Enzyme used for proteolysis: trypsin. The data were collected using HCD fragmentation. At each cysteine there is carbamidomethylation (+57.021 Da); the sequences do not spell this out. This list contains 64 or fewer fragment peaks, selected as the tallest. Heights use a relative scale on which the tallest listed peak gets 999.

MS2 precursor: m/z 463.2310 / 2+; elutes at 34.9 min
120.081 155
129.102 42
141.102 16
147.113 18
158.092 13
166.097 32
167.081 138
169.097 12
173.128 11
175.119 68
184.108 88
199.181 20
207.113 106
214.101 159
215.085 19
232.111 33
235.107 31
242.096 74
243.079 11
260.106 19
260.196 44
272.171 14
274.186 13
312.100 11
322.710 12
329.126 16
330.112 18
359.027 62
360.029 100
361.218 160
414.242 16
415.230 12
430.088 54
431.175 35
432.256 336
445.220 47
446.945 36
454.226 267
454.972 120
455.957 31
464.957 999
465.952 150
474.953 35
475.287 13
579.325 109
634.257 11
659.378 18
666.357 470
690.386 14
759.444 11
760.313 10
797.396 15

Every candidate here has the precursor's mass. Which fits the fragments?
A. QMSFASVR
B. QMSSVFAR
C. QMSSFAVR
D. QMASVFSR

Candidate A. Ion types: b and y; matched: 8 for A, 5 for B, 6 for C and 4 for D.

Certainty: very high, 99%
Annotation: 120.081 -> immonium F; 158.092 -> y1-NH3; 175.119 -> y1; 207.113 -> internal-SF-CO; 232.111 -> a2; 235.107 -> internal-SF; 242.096 -> b2-H2O; 243.079 -> b2-NH3; 260.106 -> b2; 274.186 -> y2; 329.126 -> b3-H2O; 330.112 -> b3-NH3; 361.218 -> y3; 414.242 -> y4-H2O; 415.230 -> y4-NH3; 432.256 -> y4; 454.226 -> precursor-H2O++; 579.325 -> y5; 666.357 -> y6; 797.396 -> y7